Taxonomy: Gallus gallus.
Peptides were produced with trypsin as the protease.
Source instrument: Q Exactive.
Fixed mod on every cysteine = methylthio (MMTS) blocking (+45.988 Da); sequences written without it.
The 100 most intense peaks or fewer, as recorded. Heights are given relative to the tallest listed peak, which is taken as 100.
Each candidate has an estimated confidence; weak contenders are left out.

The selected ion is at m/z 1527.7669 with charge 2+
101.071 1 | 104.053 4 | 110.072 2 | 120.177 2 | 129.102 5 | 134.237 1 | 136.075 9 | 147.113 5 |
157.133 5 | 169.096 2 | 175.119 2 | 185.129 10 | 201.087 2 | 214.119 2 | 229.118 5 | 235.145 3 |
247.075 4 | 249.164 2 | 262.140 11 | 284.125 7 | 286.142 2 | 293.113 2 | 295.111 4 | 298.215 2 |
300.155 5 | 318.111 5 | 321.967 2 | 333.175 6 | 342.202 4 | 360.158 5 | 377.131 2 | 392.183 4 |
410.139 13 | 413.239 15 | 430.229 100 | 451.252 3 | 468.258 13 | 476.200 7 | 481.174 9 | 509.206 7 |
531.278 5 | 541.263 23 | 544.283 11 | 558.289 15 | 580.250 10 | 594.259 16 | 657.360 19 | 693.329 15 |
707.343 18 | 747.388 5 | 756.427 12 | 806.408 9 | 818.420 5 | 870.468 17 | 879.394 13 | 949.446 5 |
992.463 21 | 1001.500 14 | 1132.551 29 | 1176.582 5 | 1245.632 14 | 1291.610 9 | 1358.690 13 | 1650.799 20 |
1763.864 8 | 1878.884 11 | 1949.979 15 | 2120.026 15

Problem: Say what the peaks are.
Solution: 147.11: y1+ +K, 262.14: y2+ +D, 333.18: y3+ +A, 430.23: y4+ +P, 558.29: y5+ +Q, 657.36: y6+ +V, 756.43: y7+ +V, 870.47: y8+ +N, 1001.50: y9+ +M, 1132.55: y10+ +M, 1245.63: y11+ +I, 1358.69: y12+ +L, 1650.80: y14+ +YE, 1949.98: y17+ +ADL, 185.13: b2+ +AL, 298.22: b3+ +I, 413.24: b4+ +D, 544.28: b5+ +M, 707.34: b6+ +Y, 806.41: b7+ +V, 992.46: b9+ +EG, 1176.58: b11+ +LA, 1291.61: b12+ +D, 129.10: y1-H2O+, 541.26: y5-NH3+, 157.13: a2+, 169.10: int(PA), 214.12: int(NV), 229.12: int(ID), 247.08: int(DM), 284.13: int(PAD), 286.14: int(VEG), 293.11: int(YE), 295.11: int(MY), 300.16: int(EGL), 342.20: int(LID), 360.16: int(IDM), 377.13: int(MMN), 392.18: int(YVE), 410.14: int(DMY), 476.20: int(MMNV), 509.21: int(DMYV), 101.07: immonium Q, 104.05: immonium M, 136.08: immonium Y

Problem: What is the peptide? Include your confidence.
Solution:
- ALIDMYVEGLADLYELIMMNVVQPADK (confidence 99%)

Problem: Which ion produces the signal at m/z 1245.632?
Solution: m/z 1245.632 is assigned as y11+, that is, the last 11 residues (IMMNVVQPADK), charge 1+.

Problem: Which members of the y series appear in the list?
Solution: y1, y2, y3, y4, y5, y6, y7, y8, y9, y10, y11, y12, y14 and y17.

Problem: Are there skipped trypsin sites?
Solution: No missed cleavages.

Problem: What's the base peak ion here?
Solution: At m/z 430.229 the ion is y4+, which denotes the last 4 residues (PADK), charge 1+.